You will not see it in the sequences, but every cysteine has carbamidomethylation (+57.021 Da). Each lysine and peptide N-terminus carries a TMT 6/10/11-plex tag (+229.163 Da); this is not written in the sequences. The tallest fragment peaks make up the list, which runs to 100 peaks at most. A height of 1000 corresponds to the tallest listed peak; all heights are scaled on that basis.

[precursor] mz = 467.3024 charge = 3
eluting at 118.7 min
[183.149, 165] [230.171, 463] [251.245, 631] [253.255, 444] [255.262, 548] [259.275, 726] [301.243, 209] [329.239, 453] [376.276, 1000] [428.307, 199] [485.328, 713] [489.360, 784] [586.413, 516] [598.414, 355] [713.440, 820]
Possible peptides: {"VVGLDTPIK": 0.99}
Chemical formula: C59[13C]8H116N12[15N]2O17
Monoisotopic mass: 1398.8852 Da
Precursor error: +0.1 ppm
Cleavages seen: 8 of 8
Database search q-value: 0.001
Protein match: Calponin-homology (CH) domain-containing protein (MGAL_10B092334B, A0A8B6CEG0)
Precursor neutral mass: 1398.885 Da
Order not fixed by the main ion series: none
Assigned peaks:
- y1, 376.276
- y2, 489.360
- y3, 586.413
- b1, 329.239
- b2, 428.307
- b3, 485.328
- b4, 598.414
- b5, 713.440
- a1, 301.243
- tag ion, 230.171

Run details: The sample under study is from Mytilus galloprovincialis. Experimental condition: run type: fraction series; material: hemocytes; tmt mix: 5 control and 5 Vibrio splendidus infected pools; fraction: high pH fraction 6. Cleavage enzyme: trypsin. The instrument used was LTQ Orbitrap Elite.